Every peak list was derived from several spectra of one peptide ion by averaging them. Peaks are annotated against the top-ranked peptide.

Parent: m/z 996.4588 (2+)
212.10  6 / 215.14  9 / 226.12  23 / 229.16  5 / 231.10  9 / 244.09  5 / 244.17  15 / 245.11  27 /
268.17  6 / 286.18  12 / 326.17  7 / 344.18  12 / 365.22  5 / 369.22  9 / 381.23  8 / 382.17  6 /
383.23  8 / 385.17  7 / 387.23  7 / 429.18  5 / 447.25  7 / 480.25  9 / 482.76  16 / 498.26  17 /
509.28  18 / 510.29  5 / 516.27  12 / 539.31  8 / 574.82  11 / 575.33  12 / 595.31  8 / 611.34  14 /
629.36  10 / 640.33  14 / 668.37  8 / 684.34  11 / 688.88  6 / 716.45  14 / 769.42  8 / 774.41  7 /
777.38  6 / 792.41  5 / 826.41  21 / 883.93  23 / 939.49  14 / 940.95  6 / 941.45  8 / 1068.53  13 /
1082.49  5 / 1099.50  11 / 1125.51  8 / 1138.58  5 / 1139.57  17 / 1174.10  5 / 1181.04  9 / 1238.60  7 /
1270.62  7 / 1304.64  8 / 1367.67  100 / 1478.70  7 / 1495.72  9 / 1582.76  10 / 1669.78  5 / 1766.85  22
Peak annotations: int NP 212.10 | int QP 226.12 | y2 244.17 | y3 381.23 | int PMAE 429.18 | y5 509.28 | y5 iso1 510.29 | y6 640.33 | y12(2+) 684.34 | y7 826.41 | y16(2+) 883.93 | y8 939.49 | y17(2+) 940.95 | y17(2+) iso1 941.45 | y9 1068.53 | y10 1139.57 | y11 1270.62 | y12 1367.67 | y13-NH3 1478.70 | y13 1495.72 | y14 1582.76 | y15 1669.78 | y16 1766.85
Best candidate: E(pyro)NPSSQPMAELWMGAHPK [secure, 99%]
Modified residues: cyclisation to pyroglutamate on E1
Calculated mass: 1990.9030 Da
Explained intensity: 50%
Cleavages seen: 15 of 17
Species: Escherichia coli
Order taken from the database: G14-A15, P17-K18

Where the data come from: Derived from Escherichia coli. Note that fragmentation was by HCD.